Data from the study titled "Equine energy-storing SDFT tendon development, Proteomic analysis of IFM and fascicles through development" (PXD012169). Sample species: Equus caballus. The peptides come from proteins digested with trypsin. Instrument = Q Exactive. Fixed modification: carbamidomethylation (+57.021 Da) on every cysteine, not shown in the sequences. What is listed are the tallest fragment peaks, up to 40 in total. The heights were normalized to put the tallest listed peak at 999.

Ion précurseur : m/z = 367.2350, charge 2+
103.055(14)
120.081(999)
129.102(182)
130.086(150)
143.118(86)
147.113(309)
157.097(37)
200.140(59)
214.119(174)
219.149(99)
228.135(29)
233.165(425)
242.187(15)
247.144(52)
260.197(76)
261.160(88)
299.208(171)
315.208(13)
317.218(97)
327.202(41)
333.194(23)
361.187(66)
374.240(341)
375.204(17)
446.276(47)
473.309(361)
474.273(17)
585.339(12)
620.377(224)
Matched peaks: 147.113 (y1 +K), 260.197 (y2 +I), 317.218 (y3 +G), 374.240 (y4 +G), 473.309 (y5 +V), 620.377 (y6 +F), 261.160 (b2 +LF), 474.273 (b5 +VGG), 129.102 (y1-H2O), 130.086 (y1-NH3), 242.187 (y2-H2O), 299.208 (y3-H2O), 233.165 (a2), 446.276 (a5), 157.097 (internal VG), 214.119 (internal VGG), 219.149 (internal FV-CO), 228.135 (internal GGI), 247.144 (internal FV), 327.202 (internal VGGI), 361.187 (internal FVGG), 120.081 (Imm-F)
Proposed sequence: LFVGGIK
How sure: 0.50
Lower-ranked matches: IFVGGIK - 0.50
Mass alone cannot separate the I and L versions.
Precursor neutral mass: 732.455 Da